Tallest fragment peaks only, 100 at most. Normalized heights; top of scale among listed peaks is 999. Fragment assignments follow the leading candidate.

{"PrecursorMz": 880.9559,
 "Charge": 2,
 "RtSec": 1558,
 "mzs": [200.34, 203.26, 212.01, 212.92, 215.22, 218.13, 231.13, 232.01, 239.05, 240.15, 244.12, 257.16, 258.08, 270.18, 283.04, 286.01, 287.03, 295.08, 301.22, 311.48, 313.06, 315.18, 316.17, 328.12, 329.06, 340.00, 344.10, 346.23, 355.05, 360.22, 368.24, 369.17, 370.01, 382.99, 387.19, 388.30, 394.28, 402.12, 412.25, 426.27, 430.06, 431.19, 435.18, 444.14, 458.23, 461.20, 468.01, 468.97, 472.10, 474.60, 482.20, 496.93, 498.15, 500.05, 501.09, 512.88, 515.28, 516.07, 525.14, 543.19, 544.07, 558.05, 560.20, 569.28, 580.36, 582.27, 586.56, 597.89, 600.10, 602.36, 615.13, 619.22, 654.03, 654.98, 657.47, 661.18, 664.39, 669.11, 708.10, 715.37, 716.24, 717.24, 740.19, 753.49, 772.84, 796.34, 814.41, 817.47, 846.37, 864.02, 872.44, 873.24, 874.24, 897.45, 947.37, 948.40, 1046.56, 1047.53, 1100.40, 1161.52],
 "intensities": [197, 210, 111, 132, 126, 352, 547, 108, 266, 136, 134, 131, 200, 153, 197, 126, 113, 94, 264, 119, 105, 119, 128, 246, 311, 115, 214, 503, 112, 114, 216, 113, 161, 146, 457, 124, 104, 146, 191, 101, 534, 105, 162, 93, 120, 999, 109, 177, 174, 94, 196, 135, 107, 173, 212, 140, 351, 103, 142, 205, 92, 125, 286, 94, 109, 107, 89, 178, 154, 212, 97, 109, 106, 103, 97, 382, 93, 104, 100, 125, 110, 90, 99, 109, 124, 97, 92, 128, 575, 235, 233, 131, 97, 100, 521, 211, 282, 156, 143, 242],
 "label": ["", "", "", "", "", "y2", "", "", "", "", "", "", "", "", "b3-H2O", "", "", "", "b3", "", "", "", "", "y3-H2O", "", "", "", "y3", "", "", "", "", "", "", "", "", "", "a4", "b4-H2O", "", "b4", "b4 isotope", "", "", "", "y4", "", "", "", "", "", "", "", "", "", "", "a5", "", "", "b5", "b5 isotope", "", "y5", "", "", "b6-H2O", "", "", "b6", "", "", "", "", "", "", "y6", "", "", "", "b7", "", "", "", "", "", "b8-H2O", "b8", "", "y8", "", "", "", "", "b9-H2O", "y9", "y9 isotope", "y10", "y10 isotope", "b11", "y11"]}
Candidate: AKTEIGDVTGQTVDQAK
Confidence: 99%
Calculated monoisotopic mass: 1759.8952 Da; Mass error: +1.2 ppm; Share of listed intensity explained: 42%; Bond coverage: 12 of 16; Source protein: Serine/threonine-protein kinase PrkC (prkC, O34507); Order not shown by the fragments: A1-T3, G10-Q11, A16-K17

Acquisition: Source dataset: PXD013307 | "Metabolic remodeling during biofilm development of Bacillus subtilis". Sample: Bacillus subtilis subsp. subtilis NCIB 3610 = ATCC 6051 = DSM 10. Conditions of this sample: strain: NCIB 3610; material: pellicle biofilm cells; time: 28 h. The proteins underwent trypsin digestion. Fragmentation: HCD. Expect fragment mass errors of up to 0.5 m/z.